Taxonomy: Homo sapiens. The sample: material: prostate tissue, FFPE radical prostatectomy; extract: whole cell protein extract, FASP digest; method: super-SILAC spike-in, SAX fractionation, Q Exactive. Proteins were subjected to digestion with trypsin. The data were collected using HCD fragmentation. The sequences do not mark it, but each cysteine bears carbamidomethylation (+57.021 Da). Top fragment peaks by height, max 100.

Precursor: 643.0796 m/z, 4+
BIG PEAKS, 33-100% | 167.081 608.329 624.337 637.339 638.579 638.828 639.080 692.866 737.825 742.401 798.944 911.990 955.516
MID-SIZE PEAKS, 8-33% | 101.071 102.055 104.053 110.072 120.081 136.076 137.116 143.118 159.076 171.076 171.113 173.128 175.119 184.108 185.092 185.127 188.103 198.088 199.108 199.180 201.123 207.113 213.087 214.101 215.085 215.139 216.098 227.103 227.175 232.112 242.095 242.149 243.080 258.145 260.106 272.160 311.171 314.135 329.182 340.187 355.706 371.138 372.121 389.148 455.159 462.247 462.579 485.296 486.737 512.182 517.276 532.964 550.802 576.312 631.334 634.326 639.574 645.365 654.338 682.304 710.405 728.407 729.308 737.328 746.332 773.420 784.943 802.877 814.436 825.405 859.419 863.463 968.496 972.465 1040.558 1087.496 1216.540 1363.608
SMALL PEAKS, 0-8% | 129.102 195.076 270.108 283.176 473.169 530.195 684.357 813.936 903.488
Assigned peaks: 101.071 is a1, 102.055 is imm E, 104.053 is imm M, 110.072 is imm H, 120.081 is imm F, 136.076 is imm Y, 143.118 is internal GL-28, 159.076 is internal TG, 167.081 is internal SP-18, 171.113 is internal GL, 173.128 is internal LS-28, 175.119 is y1, 185.092 is internal SP, 199.108 is internal PE-28, 201.123 is internal LS, 227.103 is internal PE, 232.112 is a2, 242.095 is b2-18, 243.080 is b2-17, 258.145 is internal GLS, 260.106 is b2, 272.160 is internal TGL, 314.135 is internal SPE, 340.187 is internal PEI, 355.706 is y6^2, 371.138 is b3-18, 372.121 is b3-17, 389.148 is b3, 462.247 is y11^3, 462.579 is y11^3 13C, 473.169 is b4-17, 485.296 is y4, 530.195 is b5-17, 532.964 is y13^3, 550.802 is y9^2, 576.312 is internal PEIVH, 608.329 is y15^3, 624.337 is y10^2, 637.339 is y16^3, 638.579 is precursor-18^4, 638.828 is precursor-17^4, 639.080 is precursor-17^4 13C, 684.357 is y11-17^2, 692.866 is y11^2, 710.405 is y6, 742.401 is y12^2, 798.944 is y13^2, 863.463 is y14^2, 911.990 is y15^2, 1040.558 is y18^2
Matches:
- QMETGLSPEIVHFNLYPQPGRR (near certain)
Monoisotopic mass: 2568.2907 Da
Mass error: -0.6 ppm
Matched intensity: 61%
Cleavages seen: 14 of 21
Protein's organism: Homo sapiens
Precursor neutral mass: 2568.289 Da
Stretches of unproven order: Q1-M2, G5-L6, N14-Y16, P17-Q18, P19-R21